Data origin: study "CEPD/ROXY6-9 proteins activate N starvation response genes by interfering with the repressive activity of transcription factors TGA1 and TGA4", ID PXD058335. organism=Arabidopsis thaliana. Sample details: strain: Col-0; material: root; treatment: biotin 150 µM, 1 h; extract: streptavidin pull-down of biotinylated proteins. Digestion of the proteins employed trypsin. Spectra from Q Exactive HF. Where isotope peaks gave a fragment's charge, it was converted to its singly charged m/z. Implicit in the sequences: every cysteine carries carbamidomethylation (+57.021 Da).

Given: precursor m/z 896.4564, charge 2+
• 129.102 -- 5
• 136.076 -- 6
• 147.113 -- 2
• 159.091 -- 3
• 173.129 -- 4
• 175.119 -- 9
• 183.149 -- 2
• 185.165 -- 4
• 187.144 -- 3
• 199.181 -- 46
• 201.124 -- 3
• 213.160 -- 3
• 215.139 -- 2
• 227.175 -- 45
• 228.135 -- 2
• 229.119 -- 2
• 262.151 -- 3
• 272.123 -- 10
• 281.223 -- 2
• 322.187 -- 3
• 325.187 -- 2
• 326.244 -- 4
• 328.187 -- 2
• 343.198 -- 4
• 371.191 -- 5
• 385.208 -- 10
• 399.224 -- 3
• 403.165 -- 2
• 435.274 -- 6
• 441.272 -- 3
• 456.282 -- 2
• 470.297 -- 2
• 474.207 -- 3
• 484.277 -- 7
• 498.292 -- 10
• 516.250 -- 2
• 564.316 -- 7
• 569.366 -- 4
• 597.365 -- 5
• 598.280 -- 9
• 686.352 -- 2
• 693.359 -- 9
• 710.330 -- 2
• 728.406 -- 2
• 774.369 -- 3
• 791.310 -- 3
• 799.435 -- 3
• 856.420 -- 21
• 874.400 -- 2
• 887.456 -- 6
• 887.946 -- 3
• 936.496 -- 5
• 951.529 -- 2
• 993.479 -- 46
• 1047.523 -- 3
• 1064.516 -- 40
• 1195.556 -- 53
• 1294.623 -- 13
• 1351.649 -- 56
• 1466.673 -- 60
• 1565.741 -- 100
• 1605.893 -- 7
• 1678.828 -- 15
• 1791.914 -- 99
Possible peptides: {"IIVDGVMAHYEELFR": "99%"}
Mods: none; Chemical formula: C82H126N20O23S; Precursor mass error: -2.4 ppm; Matched intensity: 90%; Observed mass: 1790.898 Da
Interpreted peaks: {"imm(Y)": 136.076, "y(1)": 175.119, "internal IV-28": 185.165, "a(2)": 199.181, "internal IV": 213.160, "b(2)": 227.175, "internal VDG": 272.123, "y(2)": 322.187, "b(3)": 326.244, "internal IVD": 328.187, "internal VDGV": 371.191, "internal IVDG": 385.208, "internal DGVM": 403.165, "y(3)": 435.274, "b(4)": 441.272, "a(5)": 470.297, "b(5)": 498.292, "y(4)": 564.316, "a(6)": 569.366, "b(6)": 597.365, "y(9)(2+)": 598.280, "y(5)": 693.359, "b(7)": 728.406, "y(13)-18(2+)": 774.369, "b(8)": 799.435, "y(6)": 856.420, "parent-18(2+)": 887.456, "parent-17(2+)": 887.946, "b(9)": 936.496, "y(7)": 993.479, "y(8)": 1064.516, "y(9)": 1195.556, "y(10)": 1294.623, "y(11)": 1351.649, "y(12)": 1466.673, "y(13)": 1565.741, "y(14)": 1678.828, "parent": 1791.914}